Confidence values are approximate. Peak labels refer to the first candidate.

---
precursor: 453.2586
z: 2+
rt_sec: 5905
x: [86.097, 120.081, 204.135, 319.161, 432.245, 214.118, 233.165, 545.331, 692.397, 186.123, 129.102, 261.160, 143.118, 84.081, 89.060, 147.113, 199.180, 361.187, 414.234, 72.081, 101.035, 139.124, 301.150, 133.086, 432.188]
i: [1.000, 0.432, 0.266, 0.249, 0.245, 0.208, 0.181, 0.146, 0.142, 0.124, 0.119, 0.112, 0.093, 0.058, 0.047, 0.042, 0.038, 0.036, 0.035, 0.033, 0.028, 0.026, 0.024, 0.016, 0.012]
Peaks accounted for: imm(K-17) = 84.081, imm(L/I) = 86.097, b1 = 101.035, imm(F) = 120.081, y1-18 = 129.102, y1 = 147.113, a2 = 186.123, y2 = 204.135, b2 = 214.118, int. LF-28 = 233.165, int. LF = 261.160, y3-18 = 301.150, y3 = 319.161, b3 = 361.187, y4-18 = 414.234, y4 = 432.245, y5 = 545.331, y6 = 692.397
Match: [Carbamyl]-GLFIIDGK
Estimated probability: 0.85
Other candidates: something unlisted, probability 0.15
Modified residues: carbamylation on the N-terminus
Explained intensity: 93%
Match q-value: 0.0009
From protein: Peroxiredoxin-2 (PRDX2, P32119)
Position in protein: 128-135
Protein's organism: Homo sapiens
Precursor neutral mass: 904.503 Da
Residues whose order the peaks leave open: none

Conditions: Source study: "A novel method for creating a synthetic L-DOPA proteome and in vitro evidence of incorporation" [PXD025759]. Sampled organism(s): Homo sapiens. Conditions of this sample: strain: SH-SY5Y; material: cell lysate tryptic digest (pooled, untreated cells); treatment: tyrosinase conversion; dose: tyrosinase:peptide 2:1. Enzyme used for proteolysis: trypsin. The data come from Q Exactive.